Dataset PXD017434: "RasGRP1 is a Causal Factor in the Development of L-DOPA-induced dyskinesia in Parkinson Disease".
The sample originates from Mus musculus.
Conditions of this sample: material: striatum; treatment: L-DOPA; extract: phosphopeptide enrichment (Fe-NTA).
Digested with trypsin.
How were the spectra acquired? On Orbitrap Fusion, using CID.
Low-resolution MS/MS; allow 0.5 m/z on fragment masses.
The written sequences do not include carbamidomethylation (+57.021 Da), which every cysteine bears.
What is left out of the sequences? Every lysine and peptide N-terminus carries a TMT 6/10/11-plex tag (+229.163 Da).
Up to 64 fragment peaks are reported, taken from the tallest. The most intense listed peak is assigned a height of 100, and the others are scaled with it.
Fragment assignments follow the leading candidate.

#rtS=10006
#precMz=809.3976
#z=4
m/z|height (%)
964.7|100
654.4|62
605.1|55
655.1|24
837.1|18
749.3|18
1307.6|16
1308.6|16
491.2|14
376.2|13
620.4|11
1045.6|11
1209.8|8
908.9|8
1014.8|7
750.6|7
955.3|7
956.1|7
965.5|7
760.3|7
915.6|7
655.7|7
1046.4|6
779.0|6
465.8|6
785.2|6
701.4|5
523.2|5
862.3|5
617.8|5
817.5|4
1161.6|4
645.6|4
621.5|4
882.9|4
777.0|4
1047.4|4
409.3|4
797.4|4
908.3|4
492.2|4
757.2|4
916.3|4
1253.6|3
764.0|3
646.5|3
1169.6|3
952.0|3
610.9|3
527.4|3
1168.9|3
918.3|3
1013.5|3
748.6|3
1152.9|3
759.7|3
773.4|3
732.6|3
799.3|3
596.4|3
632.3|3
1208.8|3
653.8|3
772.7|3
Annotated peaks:
  376.2 y1+ +K
  491.2 y2+ +D
  620.4 y3+ +E
  749.3 y4+ +E
  837.1 y13++
  964.7 y16++ +PSA
  1209.8 y20++
  632.3 b4+
  760.3 b5+ +Q
  1045.6 b8+ +GLD
  605.1 b9++ +Y
  1307.6 b10+ +V
  654.4 b10++
  799.3 b6-H2O+
  952.0 b17-H3PO4++
  908.9 b16-H2O++ or b16-NH3++
  492.2 y2+ iso1
  621.5 y3+ iso1
  1308.6 b10+ iso1
Assignment: TEATQGLDYVPSAGTIS(+79.97)PTSSLEEDK - 0.80; TEATQGLDYVPSAGT(+79.97)ISPTSSLEEDK - 0.10; TEATQGLDYVPS(+79.97)AGTISPTSSLEEDK - 0.05
These differ only in where the modification sits.
Protein: Microtubule-associated protein 1A (Map1a, Q9QYR6)
Protein positions: 879-904
Observed mass: 3233.561 Da